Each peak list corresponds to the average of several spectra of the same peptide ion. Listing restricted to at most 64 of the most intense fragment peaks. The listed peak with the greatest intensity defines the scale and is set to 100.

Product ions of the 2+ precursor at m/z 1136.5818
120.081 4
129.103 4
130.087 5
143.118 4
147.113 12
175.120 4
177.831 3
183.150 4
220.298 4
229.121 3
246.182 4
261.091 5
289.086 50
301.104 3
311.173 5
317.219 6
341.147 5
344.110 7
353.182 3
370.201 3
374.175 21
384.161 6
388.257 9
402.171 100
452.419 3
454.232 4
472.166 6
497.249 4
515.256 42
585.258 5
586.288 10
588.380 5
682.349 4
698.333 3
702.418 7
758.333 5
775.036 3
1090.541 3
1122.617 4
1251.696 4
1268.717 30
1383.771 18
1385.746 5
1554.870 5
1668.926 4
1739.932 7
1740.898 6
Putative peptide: EMLIADGID(+45.99)PNELLNSLAAVK
Reliability: 0.90
PTMs: methylthio (MMTS) blocking on D9 | Residues the ladder does not order: E1-M2, I4-D9, P10-L14, S16-L17
Annotated peaks:
y1 +K: 147.11
y2 +V: 246.18
y3 +A: 317.22
y4 +A: 388.26
y6 +SL: 588.38
y7 +N: 702.42
y12: 1268.72
b2 +EM: 261.09
b3 +L: 374.18
y1-H2O: 129.10
y1-NH3: 130.09
y12-NH3: 1251.70
internal PNE: 341.15
internal PNEL: 454.23

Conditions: Source organism: Escherichia coli. Method used for fragmentation: HCD.